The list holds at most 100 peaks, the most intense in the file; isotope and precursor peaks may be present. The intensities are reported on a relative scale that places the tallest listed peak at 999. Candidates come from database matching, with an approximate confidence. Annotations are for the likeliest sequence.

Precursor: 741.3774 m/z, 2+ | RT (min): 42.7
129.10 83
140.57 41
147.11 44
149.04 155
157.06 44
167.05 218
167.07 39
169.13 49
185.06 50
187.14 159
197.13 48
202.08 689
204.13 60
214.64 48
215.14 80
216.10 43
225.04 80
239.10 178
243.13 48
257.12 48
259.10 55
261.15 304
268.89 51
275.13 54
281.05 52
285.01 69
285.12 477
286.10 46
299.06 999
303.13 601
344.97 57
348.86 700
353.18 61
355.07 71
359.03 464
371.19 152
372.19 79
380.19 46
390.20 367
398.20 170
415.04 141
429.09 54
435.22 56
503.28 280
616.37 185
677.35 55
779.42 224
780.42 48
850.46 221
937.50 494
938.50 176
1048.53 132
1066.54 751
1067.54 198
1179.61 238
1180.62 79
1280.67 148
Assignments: 147.11 -> y1, 204.13 -> y2, 261.15 -> y3, 390.20 -> y4, 503.28 -> y5, 616.37 -> y6, 779.42 -> y7, 850.46 -> y8, 937.50 -> y9, 1066.54 -> y10, 1179.61 -> y11, 1280.67 -> y12, 202.08 -> b2, 303.13 -> b3, 129.10 -> y1-H2O, 372.19 -> y4-H2O, 1048.53 -> y10-H2O, 185.06 -> b2-NH3, 285.12 -> b3-H2O, 286.10 -> b3-NH3, 398.20 -> b4-H2O, 275.13 -> a3, 187.14 -> TL-CO internal, 197.13 -> TL-H2O internal, 215.14 -> TL internal, 243.13 -> LE internal, 435.22 -> SAYL internal, 780.42 -> y7 isotope, 1180.62 -> y11 isotope
Peptide call: SNTLESAYLIEGGK
Estimated confidence: firm
Formula: C64H104N16O24; Monoisotopic mass: 1480.7409 Da; Explained intensity: 59%; Bonds covered: 12 of 13; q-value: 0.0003; Source protein: RNA-binding protein NAB6 (NAB6, Q03735); Species: Saccharomyces cerevisiae

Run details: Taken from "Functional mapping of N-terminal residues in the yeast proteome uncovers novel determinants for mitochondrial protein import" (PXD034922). In terms of species, the sample is from Saccharomyces cerevisiae. Experimental condition: strain: BY4741; material: cells; genotype: MAK3-protein A tagged; treatment: bait Mak3p (NatC); extract: IgG affinity purification of translating ribosomes (sel-TRAP). Digestion: trypsin. Note that the data were acquired on Q Exactive with HCD fragmentation.